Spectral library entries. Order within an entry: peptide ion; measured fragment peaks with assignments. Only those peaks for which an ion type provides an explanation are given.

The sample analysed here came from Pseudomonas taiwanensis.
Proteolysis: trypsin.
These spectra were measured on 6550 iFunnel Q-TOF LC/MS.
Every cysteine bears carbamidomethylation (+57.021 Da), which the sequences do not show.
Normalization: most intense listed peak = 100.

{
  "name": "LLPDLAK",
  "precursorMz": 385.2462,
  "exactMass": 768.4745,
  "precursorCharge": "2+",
  "peaks": [[70.064, 11, "imm(P)"], [86.096, 100, "imm(L/I)"], [129.102, 14, "y1-H2O"], [130.086, 4, "y1-NH3"], [147.112, 10, "y1"], [199.180, 62, "a2"], [201.122, 7, "y2-NH3"], [213.085, 10, "internal PD"], [218.148, 3, "y2"], [227.174, 33, "b2"], [229.119, 3, "internal DL"], [272.156, 26, "y5++"], [326.167, 10, "internal LPD"], [328.695, 2, "y6++"], [331.236, 9, "y3"], [397.208, 9, "internal PDLA"], [446.263, 4, "y4"], [543.313, 70, "y5"], [656.391, 3, "y6"]]
}
Confidence: 0.90

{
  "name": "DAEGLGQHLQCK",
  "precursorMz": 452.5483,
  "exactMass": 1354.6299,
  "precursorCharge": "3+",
  "peaks": [[74.060, 71, "y1++"], [86.096, 87, "imm(L/I)"], [88.040, 96, "a1"], [101.072, 36, "imm(Q)"], [102.054, 100, "imm(E)"], [110.071, 62, "imm(H)"], [129.103, 81, "y1-H2O"], [147.111, 73, "y1"], [187.071, 57, "b2"], [427.197, 24, "y7-NH3++"], [435.718, 71, "y7++"], [436.228, 20, "internal LGQH"], [492.257, 19, "y8++"], [492.760, 20, "y8++ isotope"], [520.765, 90, "y9++"], [576.284, 30, "y10-H2O++"], [585.288, 83, "y10++"], [620.806, 27, "y11++"]]
}
Confidence: 0.98